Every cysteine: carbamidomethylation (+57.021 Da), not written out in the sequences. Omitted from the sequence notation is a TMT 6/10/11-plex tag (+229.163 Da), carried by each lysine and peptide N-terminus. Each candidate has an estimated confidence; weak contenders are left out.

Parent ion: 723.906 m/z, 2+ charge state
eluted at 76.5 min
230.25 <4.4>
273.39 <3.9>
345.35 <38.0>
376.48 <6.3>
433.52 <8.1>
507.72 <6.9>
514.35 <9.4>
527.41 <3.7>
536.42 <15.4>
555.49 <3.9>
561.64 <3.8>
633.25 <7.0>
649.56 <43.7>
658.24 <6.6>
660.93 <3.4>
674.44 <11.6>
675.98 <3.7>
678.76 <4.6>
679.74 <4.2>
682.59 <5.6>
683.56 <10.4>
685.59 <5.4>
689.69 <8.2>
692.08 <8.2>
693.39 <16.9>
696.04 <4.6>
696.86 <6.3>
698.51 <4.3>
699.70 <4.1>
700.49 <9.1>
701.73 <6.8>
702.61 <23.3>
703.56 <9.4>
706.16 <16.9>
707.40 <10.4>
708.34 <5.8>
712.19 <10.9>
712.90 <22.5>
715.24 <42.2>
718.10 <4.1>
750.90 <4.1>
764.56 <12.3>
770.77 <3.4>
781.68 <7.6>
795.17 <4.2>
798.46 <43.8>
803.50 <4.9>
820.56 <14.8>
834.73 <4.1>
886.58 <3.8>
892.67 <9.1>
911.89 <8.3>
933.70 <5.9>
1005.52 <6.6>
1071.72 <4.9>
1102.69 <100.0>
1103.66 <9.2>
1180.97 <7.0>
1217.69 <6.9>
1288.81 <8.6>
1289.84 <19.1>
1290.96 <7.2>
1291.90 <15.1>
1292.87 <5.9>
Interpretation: DPLQDICK [very high]
Modifications: only the fixed ones
Formula: C57[13C]8H109N13[15N]2O19S
Calculated mass: 1445.7954 Da
Cleavages seen: 6 of 7
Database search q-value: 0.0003
Protein match: Glucose 1,6-bisphosphate synthase (Pgm2l1, Q8CAA7)
Position in protein: 230-237
Assigned peaks: {"345.35": "b1", "376.48": "y1", "527.41": "a3", "536.42": "y2", "555.49": "b3", "649.56": "y3", "683.56": "b4", "715.24": "parent-18(2+)", "764.56": "y4", "798.46": "b5", "892.67": "y5", "1071.72": "b7", "1102.69": "y7", "1103.66": "y7+i"}

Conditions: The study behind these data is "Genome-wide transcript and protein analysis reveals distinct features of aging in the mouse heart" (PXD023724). The sample was taken from Mus musculus. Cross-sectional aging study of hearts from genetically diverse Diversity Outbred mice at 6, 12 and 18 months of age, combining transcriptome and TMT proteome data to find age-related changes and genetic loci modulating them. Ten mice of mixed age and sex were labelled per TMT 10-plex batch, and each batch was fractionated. Sample conditions: strain: Diversity Outbred; material: heart; mixed in run: 10 mice of ages 6, 12 and 18 months, both sexes. The digestion used trypsin. Instrument: Orbitrap Fusion, CID. Fragment masses are of low resolution, good to about 0.5 m/z.